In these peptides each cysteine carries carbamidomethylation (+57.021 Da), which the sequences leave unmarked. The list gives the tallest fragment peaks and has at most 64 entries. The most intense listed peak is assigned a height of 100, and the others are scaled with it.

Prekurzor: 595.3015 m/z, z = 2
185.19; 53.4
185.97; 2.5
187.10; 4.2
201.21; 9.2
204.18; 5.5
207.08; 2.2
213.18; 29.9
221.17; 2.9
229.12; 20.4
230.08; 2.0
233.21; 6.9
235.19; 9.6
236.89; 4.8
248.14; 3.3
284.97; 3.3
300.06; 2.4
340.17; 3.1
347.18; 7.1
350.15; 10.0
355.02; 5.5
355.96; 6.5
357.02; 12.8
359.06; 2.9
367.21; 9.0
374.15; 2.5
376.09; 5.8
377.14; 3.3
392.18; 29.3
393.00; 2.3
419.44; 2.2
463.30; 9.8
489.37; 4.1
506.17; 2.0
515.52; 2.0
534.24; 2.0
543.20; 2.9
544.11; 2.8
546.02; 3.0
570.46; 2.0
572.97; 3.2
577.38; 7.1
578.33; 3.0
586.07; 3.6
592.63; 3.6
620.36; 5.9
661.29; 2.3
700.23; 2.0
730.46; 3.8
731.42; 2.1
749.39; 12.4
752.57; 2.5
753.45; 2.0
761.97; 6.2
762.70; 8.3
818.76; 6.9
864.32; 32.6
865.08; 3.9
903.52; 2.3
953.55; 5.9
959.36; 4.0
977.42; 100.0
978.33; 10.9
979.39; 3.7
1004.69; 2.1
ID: LVLDENEETK (confidence 0.99)
PTMs: none
Bond coverage: 6 of 9
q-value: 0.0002
From protein: Transcriptional regulator ATRX (Atrx, Q61687)
Observed mass: 1188.588 Da
Stretches of unproven order: L1-V2, T9-K10
Peak identities:
185.19; 53.4 [a2+]
185.97; 2.5 [none]
187.10; 4.2 [none]
201.21; 9.2 [none]
204.18; 5.5 [none]
207.08; 2.2 [none]
213.18; 29.9 [b2+]
221.17; 2.9 [none]
229.12; 20.4 [none]
230.08; 2.0 [none]
233.21; 6.9 [none]
235.19; 9.6 [none]
236.89; 4.8 [none]
248.14; 3.3 [y2+]
284.97; 3.3 [none]
300.06; 2.4 [none]
340.17; 3.1 [none]
347.18; 7.1 [none]
350.15; 10.0 [none]
355.02; 5.5 [none]
355.96; 6.5 [none]
357.02; 12.8 [none]
359.06; 2.9 [none]
367.21; 9.0 [none]
374.15; 2.5 [none]
376.09; 5.8 [none]
377.14; 3.3 [none]
392.18; 29.3 [none]
393.00; 2.3 [none]
419.44; 2.2 [none]
463.30; 9.8 [none]
489.37; 4.1 [none]
506.17; 2.0 [y4+]
515.52; 2.0 [none]
534.24; 2.0 [none]
543.20; 2.9 [none]
544.11; 2.8 [none]
546.02; 3.0 [none]
570.46; 2.0 [b5+]
572.97; 3.2 [none]
577.38; 7.1 [none]
578.33; 3.0 [none]
586.07; 3.6 [none]
592.63; 3.6 [none]
620.36; 5.9 [y5+]
661.29; 2.3 [none]
700.23; 2.0 [none]
730.46; 3.8 [none]
731.42; 2.1 [none]
749.39; 12.4 [y6+]
752.57; 2.5 [none]
753.45; 2.0 [none]
761.97; 6.2 [none]
762.70; 8.3 [none]
818.76; 6.9 [none]
864.32; 32.6 [y7+]
865.08; 3.9 [none]
903.52; 2.3 [none]
953.55; 5.9 [none]
959.36; 4.0 [y8-H2O+]
977.42; 100.0 [y8+]
978.33; 10.9 [y8+ isotope]
979.39; 3.7 [none]
1004.69; 2.1 [none]

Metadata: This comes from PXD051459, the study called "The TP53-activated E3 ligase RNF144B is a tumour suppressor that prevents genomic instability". The sample was sourced from Mus musculus. The study asks which proteins the TP53 target E3 ubiquitin ligase RNF144B controls during suppression of transformation. Oncogene-expressing (E1A and HRas G12V) mouse embryonic fibroblasts carrying a control shRNA against Renilla luciferase or an shRNA against Rnf144b were compared by label-free steady-state proteomics in three biological replicates each. Experimental condition: material: oncogene-expressing (E1A, HRas G12V) mouse embryonic fibroblasts; genotype: control shRNA (Renilla); medium: DMEM with 10% FBS. Proteins were subjected to digestion with trypsin. The fragmentation method was HCD, and the measurements were made on Orbitrap Eclipse. Fragment masses are of low resolution, good to about 0.5 m/z.